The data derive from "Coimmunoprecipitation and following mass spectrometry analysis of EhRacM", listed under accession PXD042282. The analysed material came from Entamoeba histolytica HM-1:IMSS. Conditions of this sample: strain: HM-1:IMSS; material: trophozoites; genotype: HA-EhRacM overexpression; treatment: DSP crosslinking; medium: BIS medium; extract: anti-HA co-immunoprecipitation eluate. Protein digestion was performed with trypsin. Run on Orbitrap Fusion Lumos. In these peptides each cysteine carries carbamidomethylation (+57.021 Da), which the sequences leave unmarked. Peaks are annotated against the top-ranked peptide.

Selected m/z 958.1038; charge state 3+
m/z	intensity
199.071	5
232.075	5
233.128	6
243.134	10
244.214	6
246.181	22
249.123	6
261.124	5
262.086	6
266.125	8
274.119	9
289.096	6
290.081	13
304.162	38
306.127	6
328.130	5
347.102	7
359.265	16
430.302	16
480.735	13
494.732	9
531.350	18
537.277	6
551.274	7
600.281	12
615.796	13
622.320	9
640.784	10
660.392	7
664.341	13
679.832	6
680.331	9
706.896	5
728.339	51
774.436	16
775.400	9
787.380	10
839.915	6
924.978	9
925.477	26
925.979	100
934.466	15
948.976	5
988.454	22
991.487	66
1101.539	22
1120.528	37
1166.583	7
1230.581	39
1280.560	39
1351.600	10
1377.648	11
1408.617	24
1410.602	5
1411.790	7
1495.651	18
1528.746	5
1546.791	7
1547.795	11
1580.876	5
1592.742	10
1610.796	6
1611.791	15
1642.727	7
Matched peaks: internal AC at 232.075 | internal PY-CO at 233.128 | internal LE at 243.134 | y2 at 246.181 | internal PY at 261.124 | internal CE-CO at 262.086 | internal HQ at 266.125 | internal GAC at 289.096 | internal CE at 290.081 | internal CEG at 347.102 | y3 at 359.265 | y4 at 430.302 | b8++ at 494.732 | y5 at 531.350 | b9++ at 551.274 | b5 at 600.281 | b10++ at 615.796 | y11++ at 640.784 | y6 at 660.392 | b6-CH4SO at 664.341 | b6 at 728.339 | y7 at 774.436 | y8 at 934.466 | b8 at 988.454 | y9 at 991.487 | b9 at 1101.539 | y10 at 1120.528 | b10-CH4SO at 1166.583 | b10 at 1230.581 | y11 at 1280.560 | y12 at 1351.600 | b11 at 1377.648 | y13 at 1408.617 | y14 at 1495.651 | b14-CH4SO at 1528.746 | b14 at 1592.742 | y15 at 1642.727
Putative peptide: TTM[Oxidation]IHQPYLEFSGACEGCNETALVK
Confidence: 0.99
Mods: oxidation on M3; Elemental formula: C122H190N32O42S3; Error: +0.6 ppm; Matched intensity: 64%; Backbone bonds with an ion: 18 of 24; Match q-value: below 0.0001; Source protein: pyruvate dehydrogenase (NADP(+)) (EHI_051060, C4LTX6)